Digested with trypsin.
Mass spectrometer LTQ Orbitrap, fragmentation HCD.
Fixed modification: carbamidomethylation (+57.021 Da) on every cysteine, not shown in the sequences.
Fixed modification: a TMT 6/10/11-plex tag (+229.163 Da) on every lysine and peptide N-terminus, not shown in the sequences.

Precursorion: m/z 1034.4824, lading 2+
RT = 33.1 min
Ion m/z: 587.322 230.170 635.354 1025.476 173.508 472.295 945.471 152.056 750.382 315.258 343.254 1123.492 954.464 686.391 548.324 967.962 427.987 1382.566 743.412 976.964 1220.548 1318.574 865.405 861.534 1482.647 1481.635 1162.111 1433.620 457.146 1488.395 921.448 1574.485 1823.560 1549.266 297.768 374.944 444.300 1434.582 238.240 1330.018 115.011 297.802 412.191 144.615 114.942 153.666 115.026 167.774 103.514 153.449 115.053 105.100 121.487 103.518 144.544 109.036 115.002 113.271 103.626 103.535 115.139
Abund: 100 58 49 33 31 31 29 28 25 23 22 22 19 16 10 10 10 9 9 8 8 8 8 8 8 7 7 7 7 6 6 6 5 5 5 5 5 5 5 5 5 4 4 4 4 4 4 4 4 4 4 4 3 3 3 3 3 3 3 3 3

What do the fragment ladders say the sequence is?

The precursor's neutral mass is 2066.950 Da, given m/z 1034.4824 and charge 2+.

y series read C-terminus first; origin at water plus a proton (19.018):
y(n) 548.324: +529.306 = a stretch that the mass alone does not identify
y(n) 635.354: +87.030 = S
y(n) 750.382: +115.028 = D
y(n) 865.405: +115.023 = D
y(n) 1123.492: +258.087 = perhaps E + E
y(n) 1382.566: +259.074 = a stretch that the mass alone does not identify
y(n) 1481.635: +99.069 = V
Mass difference, last y ion to MH+: 586.32 = a stretch that the mass alone does not identify

Series: b; read from: N-terminus; start: a proton (1.007):
b1 343.254: +342.247 = L/I with the terminal +229.16
b2 472.295: +129.041 = E
b3 587.322: +115.027 = D
b4 686.391: +99.069 = V
b5 743.412: +57.021 = G
b7 945.471: +202.059 = a gap that fits A + M, or D + S (order open)
b(n) 1318.574: +373.103 = a stretch that the mass alone does not identify
b(n) 1433.620: +115.046 = D

Result: LEDVG[202.059 Da][258.087 Da]DDS[529.306 Da], incomplete where a mass is shown. L = Leu or Ile.

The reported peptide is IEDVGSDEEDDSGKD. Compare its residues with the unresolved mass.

202.059 Da is SD, whose residues add up to 202.059.
258.087 Da is EE, whose residues add up to 258.085.
529.306 Da is GK[+229.1629]D, whose residues add up to 529.306.
Calculated mass 2066.953 Da; observed 2066.950 Da.

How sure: firm
Marked peaks: 548.324 y3, 635.354 y4, 750.382 y5, 865.405 y6, 1123.492 y8, 1382.566 y11, 1481.635 y12, 343.254 b1, 472.295 b2, 587.322 b3, 686.391 b4, 743.412 b5, 945.471 b7, 1318.574 b10, 1433.620 b11, 967.962 b14++, 315.258 a1, 444.300 a2, 1025.476 p-H2O++, 230.170 whole tag, 1482.647 y12 isotope